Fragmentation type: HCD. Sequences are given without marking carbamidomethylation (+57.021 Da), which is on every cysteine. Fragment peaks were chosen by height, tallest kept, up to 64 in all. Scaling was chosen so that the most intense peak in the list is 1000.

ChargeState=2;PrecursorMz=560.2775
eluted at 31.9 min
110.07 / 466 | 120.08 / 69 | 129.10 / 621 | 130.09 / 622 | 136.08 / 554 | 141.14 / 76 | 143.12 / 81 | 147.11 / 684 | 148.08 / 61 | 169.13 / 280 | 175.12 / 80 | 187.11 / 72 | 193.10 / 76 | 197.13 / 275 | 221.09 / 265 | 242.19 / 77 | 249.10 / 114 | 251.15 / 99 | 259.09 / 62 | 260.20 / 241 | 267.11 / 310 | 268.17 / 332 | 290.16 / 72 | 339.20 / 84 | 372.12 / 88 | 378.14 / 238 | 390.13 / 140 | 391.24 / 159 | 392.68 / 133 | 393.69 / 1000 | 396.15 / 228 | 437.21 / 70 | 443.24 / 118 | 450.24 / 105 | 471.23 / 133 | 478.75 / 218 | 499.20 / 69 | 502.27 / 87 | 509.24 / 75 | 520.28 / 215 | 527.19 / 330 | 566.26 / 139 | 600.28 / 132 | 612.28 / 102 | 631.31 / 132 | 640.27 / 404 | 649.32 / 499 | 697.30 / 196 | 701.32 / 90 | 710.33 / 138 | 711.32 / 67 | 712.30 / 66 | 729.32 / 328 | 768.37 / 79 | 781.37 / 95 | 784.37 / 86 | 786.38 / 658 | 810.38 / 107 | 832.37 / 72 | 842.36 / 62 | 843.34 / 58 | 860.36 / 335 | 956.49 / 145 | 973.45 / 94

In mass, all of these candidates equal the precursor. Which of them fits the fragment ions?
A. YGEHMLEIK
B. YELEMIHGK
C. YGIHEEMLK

C = YGIHEEMLK. The number of matched b and y ions is 8 for A, 4 for B and 16 for C.

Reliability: secure, 99%
Labelled peaks:
imm. H 110.07
y1-H2O 129.10
y1-NH3 130.09
imm. Y 136.08
y1 147.11
a2 193.10
b2 221.09
y2-H2O 242.19
internal HE-H2O 249.10
internal IH 251.15
internal EE 259.09
y2 260.20
internal HE 267.11
internal EEM-H2O 372.12
internal HEE-H2O 378.14
internal EEM 390.13
y3 391.24
y6^2+ 393.69
internal HEE 396.15
internal GIHE 437.21
a4 443.24
y7^2+ 450.24
b4 471.23
y8^2+ 478.75
y4-H2O 502.27
internal IHEE 509.24
y4 520.28
internal HEEM 527.19
b5 600.28
y5-H2O 631.31
y5 649.32
a6 701.32
b6-H2O 711.32
b6 729.32
y6-H2O 768.37
y6 786.38
a7 832.37
b7 860.36
y8 956.49
b8 973.45